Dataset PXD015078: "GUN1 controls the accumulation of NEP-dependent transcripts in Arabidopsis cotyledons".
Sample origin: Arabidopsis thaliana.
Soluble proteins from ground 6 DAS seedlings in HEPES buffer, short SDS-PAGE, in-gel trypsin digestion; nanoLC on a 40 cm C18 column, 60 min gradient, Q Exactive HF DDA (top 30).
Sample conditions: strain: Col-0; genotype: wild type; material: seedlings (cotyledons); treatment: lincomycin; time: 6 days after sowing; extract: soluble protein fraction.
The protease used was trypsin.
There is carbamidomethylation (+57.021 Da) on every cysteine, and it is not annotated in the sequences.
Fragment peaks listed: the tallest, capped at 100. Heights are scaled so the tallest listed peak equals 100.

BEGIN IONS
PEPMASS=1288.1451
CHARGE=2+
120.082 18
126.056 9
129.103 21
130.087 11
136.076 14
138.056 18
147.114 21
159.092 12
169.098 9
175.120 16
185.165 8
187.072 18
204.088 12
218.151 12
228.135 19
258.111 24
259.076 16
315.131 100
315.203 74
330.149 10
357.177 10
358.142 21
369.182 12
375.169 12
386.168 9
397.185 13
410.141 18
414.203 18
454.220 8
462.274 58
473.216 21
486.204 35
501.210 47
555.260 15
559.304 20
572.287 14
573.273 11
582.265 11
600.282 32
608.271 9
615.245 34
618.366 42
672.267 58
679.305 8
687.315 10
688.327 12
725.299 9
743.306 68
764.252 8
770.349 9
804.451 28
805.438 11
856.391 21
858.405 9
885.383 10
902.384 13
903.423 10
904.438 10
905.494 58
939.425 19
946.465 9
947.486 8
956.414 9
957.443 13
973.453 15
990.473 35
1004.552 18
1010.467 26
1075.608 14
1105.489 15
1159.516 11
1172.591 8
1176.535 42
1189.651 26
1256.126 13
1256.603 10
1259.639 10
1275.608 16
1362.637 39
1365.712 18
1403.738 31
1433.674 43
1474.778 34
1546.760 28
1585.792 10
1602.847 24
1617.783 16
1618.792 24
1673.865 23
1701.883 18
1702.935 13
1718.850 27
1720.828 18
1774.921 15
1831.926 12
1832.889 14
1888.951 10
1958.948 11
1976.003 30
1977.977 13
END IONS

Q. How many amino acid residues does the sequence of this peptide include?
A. Number of residues: 24.

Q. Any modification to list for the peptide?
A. None to report.

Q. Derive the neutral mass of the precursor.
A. 2574.276 Da; that is (m/z − 1.00728) times 2.

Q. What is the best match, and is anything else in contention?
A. GEQWVSNTAQADVNAVTWGVFPAK (confidence 99%)

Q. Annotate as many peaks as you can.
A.
immonium F 120.082
y1-18 129.103
y1-17 130.087
y1 147.114
immonium W 159.092
internal-PA 169.098
b2 187.072
y2 218.151
internal-EQ 258.111
b3 315.131
y3 315.203
internal-AQAD 386.168
internal-QADV 414.203
y4 462.274
a4 473.216
b4 501.210
a5 572.287
b5-18 582.265
b5 600.282
y6 618.366
b6 687.315
y7 804.451
b8-17 885.383
y8 905.494
b9-17 956.414
b9 973.453
y9 1004.552
y10 1075.608
y11 1189.651
y23(2+) 1259.639
y13 1403.738
y14 1474.778
y15-17 1585.792
y15 1602.847
y16 1673.865
y17 1774.921
y18 1888.951
y19-17 1958.948
y19 1976.003

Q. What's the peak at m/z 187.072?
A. The annotation at m/z 187.072 is b2, which stands for the first 2 residues (GE), charge 1+.